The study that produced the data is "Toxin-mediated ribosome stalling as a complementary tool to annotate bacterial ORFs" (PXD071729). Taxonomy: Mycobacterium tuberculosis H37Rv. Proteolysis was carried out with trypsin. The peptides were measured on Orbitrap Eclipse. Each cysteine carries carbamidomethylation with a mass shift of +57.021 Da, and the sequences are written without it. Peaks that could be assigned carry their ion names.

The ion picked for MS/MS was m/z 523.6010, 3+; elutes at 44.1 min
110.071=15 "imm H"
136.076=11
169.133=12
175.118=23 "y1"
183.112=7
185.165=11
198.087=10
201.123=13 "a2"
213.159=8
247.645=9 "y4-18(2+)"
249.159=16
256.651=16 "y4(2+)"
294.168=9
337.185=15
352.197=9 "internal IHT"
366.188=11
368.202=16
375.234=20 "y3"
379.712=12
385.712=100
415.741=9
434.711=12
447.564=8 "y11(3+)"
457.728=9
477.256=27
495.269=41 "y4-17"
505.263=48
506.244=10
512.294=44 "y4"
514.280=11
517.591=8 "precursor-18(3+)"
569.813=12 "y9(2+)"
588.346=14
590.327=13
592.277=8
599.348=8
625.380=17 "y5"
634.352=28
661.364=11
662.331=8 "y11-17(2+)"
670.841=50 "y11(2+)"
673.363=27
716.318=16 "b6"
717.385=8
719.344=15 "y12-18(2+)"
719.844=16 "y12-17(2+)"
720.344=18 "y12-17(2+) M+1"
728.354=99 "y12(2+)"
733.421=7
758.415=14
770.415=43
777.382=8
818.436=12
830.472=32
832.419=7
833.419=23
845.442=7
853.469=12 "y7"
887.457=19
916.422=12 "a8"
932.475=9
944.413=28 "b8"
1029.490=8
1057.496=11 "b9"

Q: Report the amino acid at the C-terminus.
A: Arginine, symbol R.

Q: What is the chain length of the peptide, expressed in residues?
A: It contains 13 residues.

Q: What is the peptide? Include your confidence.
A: {"IDSDREPMIHTVR": "near certain"}
Likely interfering peptide: LSSPATLNSR (2+, m/z 523.29): 590.327 is y5 | 661.364 is y6 | 758.415 is y7 | 845.442 is y8 | 932.475 is y9